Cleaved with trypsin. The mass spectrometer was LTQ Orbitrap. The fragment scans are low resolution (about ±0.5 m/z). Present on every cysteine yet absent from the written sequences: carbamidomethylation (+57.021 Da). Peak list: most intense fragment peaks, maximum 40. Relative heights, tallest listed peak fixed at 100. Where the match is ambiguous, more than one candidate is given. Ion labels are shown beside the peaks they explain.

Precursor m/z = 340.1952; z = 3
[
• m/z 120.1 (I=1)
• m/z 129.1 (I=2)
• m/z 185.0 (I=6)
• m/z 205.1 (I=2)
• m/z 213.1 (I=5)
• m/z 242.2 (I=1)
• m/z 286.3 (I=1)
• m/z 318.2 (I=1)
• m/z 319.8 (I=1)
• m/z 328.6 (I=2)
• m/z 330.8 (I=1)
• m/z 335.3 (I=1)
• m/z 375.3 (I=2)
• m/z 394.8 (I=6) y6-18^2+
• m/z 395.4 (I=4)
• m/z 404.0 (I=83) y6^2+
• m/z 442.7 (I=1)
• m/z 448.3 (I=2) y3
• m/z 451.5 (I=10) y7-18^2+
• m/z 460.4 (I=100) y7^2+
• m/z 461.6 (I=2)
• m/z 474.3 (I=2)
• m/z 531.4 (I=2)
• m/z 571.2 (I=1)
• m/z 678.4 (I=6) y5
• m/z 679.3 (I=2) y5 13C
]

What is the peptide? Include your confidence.
VLKTELCR - high

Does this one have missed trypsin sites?
1; cleavage was missed after K3.

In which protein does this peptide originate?
60S ribosomal protein L24 (Os01g0815800, B9ETV8), residues 2 to 9; it is shared, with other genes numbering 1.